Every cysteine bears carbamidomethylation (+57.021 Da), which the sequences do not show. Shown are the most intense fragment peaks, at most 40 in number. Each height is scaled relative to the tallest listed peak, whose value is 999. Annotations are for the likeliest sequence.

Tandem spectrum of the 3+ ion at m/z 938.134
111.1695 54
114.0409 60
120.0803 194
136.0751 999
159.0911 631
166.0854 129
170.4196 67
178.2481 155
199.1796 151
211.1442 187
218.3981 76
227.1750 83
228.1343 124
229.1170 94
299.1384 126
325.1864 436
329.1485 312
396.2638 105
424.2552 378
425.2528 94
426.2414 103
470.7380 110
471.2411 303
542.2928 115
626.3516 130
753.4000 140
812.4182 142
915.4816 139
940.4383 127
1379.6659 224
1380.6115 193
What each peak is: imm. F (120.08); imm. Y (136.08); imm. W (159.09); y1 (166.09); a2 (199.18); int PL (211.14); b2 (227.18); int LN (228.13); int ID (229.12); int PLN (325.19); y2 (329.15); int PLNV (424.26); b4 (471.24); b7 (812.42)
Suggested sequence: IIDELNNQQADAAWITTPLNVYYF
Certainty: low, 60%
Alternative assignments: something unlisted - low, 40%
Precursor neutral mass: 2811.380 Da

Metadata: Species sampled: Staphylococcus aureus. The digesting enzyme was trypsin. For these measurements the instrument was Orbitrap Fusion Lumos.